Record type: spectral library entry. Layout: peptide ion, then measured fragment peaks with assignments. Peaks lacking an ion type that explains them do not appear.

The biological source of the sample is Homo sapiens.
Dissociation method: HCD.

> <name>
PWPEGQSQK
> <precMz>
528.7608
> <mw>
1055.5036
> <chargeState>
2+
Peak m/z  Height  ion
773.384  100  y7
256.146  44  a2
284.142  36  b2
547.287  10  y5
159.092  8  W immonium
387.196  8  y7++
755.371  5  y7-H2O
412.186  5  internal-PEGQ
129.103  4  y1-H2O
676.331  4  y6
362.206  4  y3
959.469  4  y8
471.724  3  y8-NH3++
147.114  3  y1
227.104  3  internal-PE
480.233  3  y8++
627.277  2  internal-PEGQSQ
499.219  2  internal-PEGQS
275.174  2  y2
199.110  2  internal-PE-CO
258.147  2  y2-NH3
130.087  1  y1-NH3
//
Confidence: 0.99